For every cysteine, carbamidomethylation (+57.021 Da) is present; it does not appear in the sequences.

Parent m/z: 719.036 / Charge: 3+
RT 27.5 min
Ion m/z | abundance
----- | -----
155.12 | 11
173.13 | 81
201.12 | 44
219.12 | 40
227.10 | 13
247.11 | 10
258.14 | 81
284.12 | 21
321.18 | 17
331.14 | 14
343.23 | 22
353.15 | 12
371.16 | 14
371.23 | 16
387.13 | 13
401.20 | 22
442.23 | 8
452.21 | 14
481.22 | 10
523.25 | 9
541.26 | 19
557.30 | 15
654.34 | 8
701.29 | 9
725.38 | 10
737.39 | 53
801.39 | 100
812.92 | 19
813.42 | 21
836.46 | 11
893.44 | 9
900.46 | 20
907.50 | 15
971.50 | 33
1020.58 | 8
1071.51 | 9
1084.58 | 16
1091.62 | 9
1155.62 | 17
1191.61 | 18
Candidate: SLGLCPEGSVAIAVPM(ox)HVSSK
P(correct): 99%
Modified residues: oxidation on M16
Formula: C92H155N25O30S2
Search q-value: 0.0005
From protein: Ferredoxin domain containing protein (COPRO5265_0514, B5Y7X5)
Residues: 124-144
Taxon: Coprothermobacter proteolyticus
Peak annotations: 173.13 a2, 201.12 b2, 227.10 internal PE, 258.14 b3, 284.12 internal PEG, 321.18 y3, 331.14 internal GLC, 343.23 a4, 371.16 internal PEGS, 371.23 b4, 387.13 internal CPE, 401.20 y7++, 481.22 internal VPM(ox)H, 541.26 internal PEGSVA, 557.30 y5, 737.39 y7-CH4SO, 801.39 y7, 812.92 y16++, 813.42 y16++ iso1, 836.46 y8-CH4SO, 900.46 y8, 907.50 y9-CH4SO, 971.50 y9, 1020.58 y10-CH4SO, 1071.51 b11, 1084.58 y10, 1091.62 y11-CH4SO, 1155.62 y11

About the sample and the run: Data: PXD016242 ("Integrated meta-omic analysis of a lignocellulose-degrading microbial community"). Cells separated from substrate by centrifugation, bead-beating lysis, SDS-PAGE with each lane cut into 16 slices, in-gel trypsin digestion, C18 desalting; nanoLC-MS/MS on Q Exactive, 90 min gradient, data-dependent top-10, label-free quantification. Experimental condition: organism: SEM1b microbial consortium (Ruminiclostridium thermocellum, Coprothermobacter proteolyticus, Methanothermobacter thermautotrophicus and others); material: cells from culture; medium: spruce cellulose medium; time: 13 h. Digest: trypsin. The instrument was Q Exactive, and the fragmentation method was HCD.